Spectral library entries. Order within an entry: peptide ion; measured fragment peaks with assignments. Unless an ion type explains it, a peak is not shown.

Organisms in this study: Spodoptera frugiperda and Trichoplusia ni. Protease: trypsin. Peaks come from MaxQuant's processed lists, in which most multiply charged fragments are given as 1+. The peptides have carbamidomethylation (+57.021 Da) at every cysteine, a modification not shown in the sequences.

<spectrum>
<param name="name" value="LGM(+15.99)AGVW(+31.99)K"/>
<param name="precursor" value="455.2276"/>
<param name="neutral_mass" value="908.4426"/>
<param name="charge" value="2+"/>
<mz>129.102 130.086 143.118 147.113 171.113 205.064 228.133 254.151 276.101 318.147 348.156 365.181 370.175 375.171 446.204 464.251 521.271 592.309 675.347 732.368 739.352 796.366</mz>
<int>13 3 15 14 27 5 13 6 4 16 24 40 6 5 4 6 54 71 37 100 12 76</int>
<ion>"y1-18" "y1-17" "a2" "y1" "b2" "internal GM(+15.99)" "internal AGV" "b3-64" "internal GM(+15.99)A" "b3" "y2-17" "y2" "y6^2+" "internal M(+15.99)AGV" "b5" "y3" "y4" "y5" "y6-64" "y7-64" "y6" "y7"</ion>
</spectrum>
Estimated probability: 90%

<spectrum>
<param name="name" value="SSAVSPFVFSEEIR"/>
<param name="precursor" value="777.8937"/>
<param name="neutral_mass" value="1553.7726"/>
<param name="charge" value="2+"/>
<mz>120.081 157.061 169.098 175.119 187.107 228.098 245.128 246.109 258.144 288.203 332.161 345.174 562.299 633.321 780.392 879.469 1123.581 1192.593 1210.607 1309.676</mz>
<int>3 3 2 4 3 23 3 10 3 3 3 3 3 4 18 13 100 3 61 5</int>
<ion>"immonium F" "b2-18" "internal VS-18" "y1" "internal VS" "b3-18" "internal PF" "b3" "internal SAV" "y2" "internal SPF" "b4" "y9^2+" "y5" "y6" "y7" "y9" "y10-18" "y10" "y11"</ion>
</spectrum>
Estimated probability: 99%

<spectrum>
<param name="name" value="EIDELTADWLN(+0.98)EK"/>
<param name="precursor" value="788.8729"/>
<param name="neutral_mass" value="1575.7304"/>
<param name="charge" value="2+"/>
<mz>147.113 215.139 225.123 243.134 245.077 258.144 276.156 340.150 358.160 391.182 690.345 876.411 977.459 1334.608</mz>
<int>16 100 20 17 77 18 45 49 21 79 22 66 70 18</int>
<ion>"y1" "a2" "b2-18" "b2" "internal DE" "y2-18" "y2" "b3-18" "b3" "y3" "y5" "y7" "y8" "y11"</ion>
</spectrum>
Estimated probability: 99%

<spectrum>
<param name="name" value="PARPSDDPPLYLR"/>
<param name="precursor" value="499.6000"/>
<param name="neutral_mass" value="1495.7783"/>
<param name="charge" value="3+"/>
<mz>136.076 141.103 169.096 175.119 185.091 271.177 288.204 312.659 325.196 331.206 361.168 415.148 451.267 564.352 624.313 661.404 721.319 739.337 758.456 836.388 1399.726</mz>
<int>1 1 1 6 1 1 2 5 2 5 2 1 12 18 8 77 7 100 39 10 3</int>
<ion>"immonium Y" "a2" "b2" "y1" "internal PS" "y2-17" "y2" "b6^2+" "b3" "y5^2+" "b7-18^2+" "internal PSDD" "y3" "y4" "b6" "y5" "b7-18" "b7" "y6" "b8" "y12"</ion>
</spectrum>
Estimated probability: 99%